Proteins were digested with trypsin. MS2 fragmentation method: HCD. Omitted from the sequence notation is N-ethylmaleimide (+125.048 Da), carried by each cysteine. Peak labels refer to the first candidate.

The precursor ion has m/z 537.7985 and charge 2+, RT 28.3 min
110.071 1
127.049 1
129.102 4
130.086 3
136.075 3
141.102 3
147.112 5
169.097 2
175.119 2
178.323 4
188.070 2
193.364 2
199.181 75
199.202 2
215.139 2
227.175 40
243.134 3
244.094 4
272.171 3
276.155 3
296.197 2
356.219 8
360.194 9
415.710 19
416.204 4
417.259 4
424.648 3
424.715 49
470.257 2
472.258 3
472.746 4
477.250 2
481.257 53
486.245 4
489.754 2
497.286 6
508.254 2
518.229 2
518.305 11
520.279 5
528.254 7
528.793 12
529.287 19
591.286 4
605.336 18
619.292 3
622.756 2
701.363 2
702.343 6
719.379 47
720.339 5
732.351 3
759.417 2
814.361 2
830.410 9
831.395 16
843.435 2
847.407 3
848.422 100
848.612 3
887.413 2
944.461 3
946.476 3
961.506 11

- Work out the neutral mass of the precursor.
  From (m/z − 1.00728) × 2 we get 1073.582 Da.

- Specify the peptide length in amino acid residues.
  It contains 9 residues.

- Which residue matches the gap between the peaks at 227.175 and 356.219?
  The peaks are 129.044 apart, matching glutamate (E) with residue mass 129.043.

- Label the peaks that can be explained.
  147.112: y1 +K; 417.259: y3 +NR; 518.305: y4 +T; 605.336: y5 +S; 719.379: y6 +N; 360.194: y6^2; 848.422: y7 +E; 424.715: y7^2; 961.506: y8 +L; 481.257: y8^2; 227.175: b2 +LL; 356.219: b3 +E; 470.257: b4 +N; 129.102: y1-18; 130.086: y1-17; 701.363: y6-18; 830.410: y7-18; 831.395: y7-17; 415.710: y7-18^2; 416.204: y7-17^2; 472.746: y8-17^2; 199.181: a2; 528.793: precursor-18^2; 529.287: precursor-17^2; 215.139: internal LE-28; 243.134: internal LE; 244.094: internal EN

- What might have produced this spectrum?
  LLENSTNRK, 0.99

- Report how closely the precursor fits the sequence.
  Taking 537.7987 as the calculated m/z, the error equals -0.4 ppm.

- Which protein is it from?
  HECT-type E3 ubiquitin transferase (RHTO0S_10e05402g, A0A061B5C4, Rhodotorula toruloides), residues 104 to 112 (not unique: other genes encoding it, 2).

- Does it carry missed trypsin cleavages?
  Yes; the enzyme missed 1, after R8.